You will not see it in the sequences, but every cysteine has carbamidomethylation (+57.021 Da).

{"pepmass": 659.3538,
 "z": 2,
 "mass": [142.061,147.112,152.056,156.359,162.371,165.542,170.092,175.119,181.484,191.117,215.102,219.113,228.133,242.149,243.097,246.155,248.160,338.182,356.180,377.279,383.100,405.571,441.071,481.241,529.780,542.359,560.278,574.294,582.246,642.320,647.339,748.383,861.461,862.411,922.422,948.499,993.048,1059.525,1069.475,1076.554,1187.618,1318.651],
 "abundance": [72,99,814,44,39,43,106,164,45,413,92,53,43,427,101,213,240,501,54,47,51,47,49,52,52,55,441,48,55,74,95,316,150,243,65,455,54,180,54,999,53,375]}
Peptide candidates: {"LQQSLTELTER": "99%"}
Intensity explained: 37%
Backbone bonds with an ion: 6 of 10
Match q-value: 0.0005
Taxon: Caenorhabditis elegans
Precursor neutral mass: 1316.693 Da
Order taken from the database: L1-Q2, E7-E10
Peak labels:
175.119,y1
242.149,b2
529.780,y9-H2O^2
647.339,y5
748.383,y6
861.461,y7
948.499,y8
1059.525,y9-NH3
1076.554,y9

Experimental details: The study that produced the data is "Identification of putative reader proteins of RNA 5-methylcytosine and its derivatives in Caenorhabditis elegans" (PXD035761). Source species: Caenorhabditis elegans. Recorded for this sample: material: whole worm lysate, RNA bait pulldown; time: gravid adult; medium: NGM plates with E. coli HB101. The proteins were cleaved with trypsin. Acquisition instrument: Q Exactive. Fragments with a clear isotope pattern were recalculated as singly charged ions.